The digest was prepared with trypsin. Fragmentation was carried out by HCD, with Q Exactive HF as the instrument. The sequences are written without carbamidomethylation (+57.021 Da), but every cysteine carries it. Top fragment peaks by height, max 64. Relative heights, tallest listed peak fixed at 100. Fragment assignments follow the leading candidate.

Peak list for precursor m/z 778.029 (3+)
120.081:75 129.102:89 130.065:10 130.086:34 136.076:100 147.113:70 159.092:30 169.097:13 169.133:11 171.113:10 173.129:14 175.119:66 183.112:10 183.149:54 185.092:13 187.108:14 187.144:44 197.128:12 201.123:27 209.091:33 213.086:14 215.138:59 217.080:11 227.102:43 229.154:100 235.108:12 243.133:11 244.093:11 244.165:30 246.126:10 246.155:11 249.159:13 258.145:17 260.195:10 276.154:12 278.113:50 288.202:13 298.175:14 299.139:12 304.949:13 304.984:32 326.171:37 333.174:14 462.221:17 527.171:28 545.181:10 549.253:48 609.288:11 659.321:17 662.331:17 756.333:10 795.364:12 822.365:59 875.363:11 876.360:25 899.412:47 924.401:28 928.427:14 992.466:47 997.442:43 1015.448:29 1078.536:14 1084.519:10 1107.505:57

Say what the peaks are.
* 147.113 = y1
* 333.174 = y3
* 462.221 = y4
* 549.253 = y5
* 662.331 = y6
* 822.365 = y7
* 992.466 = y9
* 1107.505 = y10
* 659.321 = y12++
* 169.097 = b2
* 928.427 = b10
* 1015.448 = b11
* 129.102 = y1-H2O
* 130.086 = y1-NH3
* 997.442 = b11-H2O
* 244.093 = internal-GGE
* 258.145 = internal-SVA
* 298.175 = internal-SPL
* 326.171 = internal-PLD

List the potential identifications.
APVSVACGGESPLDGICLSEADK
Estimated confidence: very strong, 99%

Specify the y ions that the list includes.
y1, y3, y4, y5, y6, y7, y9, y10 and y12.

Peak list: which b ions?
b2, b10 and b11.

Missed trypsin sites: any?
No.

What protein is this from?
Transforming acidic coiled-coil-containing protein 1 (Tacc1, Q6Y685), residues 550 to 572.